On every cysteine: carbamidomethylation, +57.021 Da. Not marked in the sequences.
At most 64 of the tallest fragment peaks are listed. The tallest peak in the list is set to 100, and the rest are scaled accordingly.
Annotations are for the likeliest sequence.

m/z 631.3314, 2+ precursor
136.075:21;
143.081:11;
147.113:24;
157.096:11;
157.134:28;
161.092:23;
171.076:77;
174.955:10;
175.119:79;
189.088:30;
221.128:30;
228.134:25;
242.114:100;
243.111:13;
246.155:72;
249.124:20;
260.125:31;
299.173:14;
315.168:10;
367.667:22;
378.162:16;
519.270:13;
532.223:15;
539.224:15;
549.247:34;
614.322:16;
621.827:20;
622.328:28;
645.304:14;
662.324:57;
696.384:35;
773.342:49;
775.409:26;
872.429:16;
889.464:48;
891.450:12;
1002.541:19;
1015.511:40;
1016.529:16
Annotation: y1+ +K at 147.11 | y4+ +CNQ at 549.25 | y5+ +L at 662.32 | y6+ +I at 775.41 | y7+ +N at 889.46 | y8+ +I at 1002.54 | b2+ +ST at 189.09 | b3+ +A at 260.13 | y4-NH3+ at 532.22 | y5-NH3+ at 645.30 | y7-NH3+ at 872.43 | b2-H2O+ at 171.08 | b3-H2O+ at 242.11 | a2+ at 161.09 | precursor-H2O++ at 622.33 | internal IN at 228.13 | internal NQ at 243.11 | internal AIN at 299.17
Possible identities:
1. STAINILCNQK: 99%
Molecular formula: C52H92N16O18S | Theoretical neutral mass: 1260.6496 Da | Error: -1.1 ppm | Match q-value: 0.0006 | Source protein: Probable GTP-binding protein EngB (engB, Q1LI69) | Residues: 38-48 | Taxon: Cupriavidus metallidurans | Neutral mass: 1260.648 Da

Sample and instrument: The biological source of the sample is Cupriavidus metallidurans CH34. Sample conditions: medium: Tris-buffered mineral salt medium with sodium gluconate. Proteins were digested with trypsin. Spectra were recorded on Orbitrap Exploris 480 using HCD fragmentation.